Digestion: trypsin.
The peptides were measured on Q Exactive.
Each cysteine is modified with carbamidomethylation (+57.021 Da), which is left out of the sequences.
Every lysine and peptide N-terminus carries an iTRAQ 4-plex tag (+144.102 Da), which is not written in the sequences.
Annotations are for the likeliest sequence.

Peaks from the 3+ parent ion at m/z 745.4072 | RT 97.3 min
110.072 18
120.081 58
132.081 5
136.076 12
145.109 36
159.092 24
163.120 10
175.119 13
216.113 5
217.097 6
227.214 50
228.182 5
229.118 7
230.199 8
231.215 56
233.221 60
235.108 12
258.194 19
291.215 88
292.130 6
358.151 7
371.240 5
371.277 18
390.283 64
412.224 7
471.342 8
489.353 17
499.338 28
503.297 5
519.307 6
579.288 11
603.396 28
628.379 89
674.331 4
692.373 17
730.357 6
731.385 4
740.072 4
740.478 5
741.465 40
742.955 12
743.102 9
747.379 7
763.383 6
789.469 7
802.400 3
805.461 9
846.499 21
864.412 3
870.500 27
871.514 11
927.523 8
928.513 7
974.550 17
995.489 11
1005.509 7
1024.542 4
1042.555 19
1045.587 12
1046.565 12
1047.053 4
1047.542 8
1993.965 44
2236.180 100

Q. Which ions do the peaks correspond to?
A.
291.215 → y1
390.283 → y2
489.353 → y3
603.396 → y4
789.469 → y5
846.499 → y6
974.550 → y8
1045.587 → y9
747.379 → y13(2+)
258.194 → b1
371.277 → b2
499.338 → b3
628.379 → b4
741.465 → b5
870.500 → b6
927.523 → b7
1042.555 → b8
1024.542 → b8-18
230.199 → a1
471.342 → a3
358.151 → internal GWN
120.081 → imm. F
159.092 → imm. W
145.109 → intact tag

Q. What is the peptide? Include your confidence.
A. {"IIQELEGN(deam)FAGAGWNVVK": 0.95}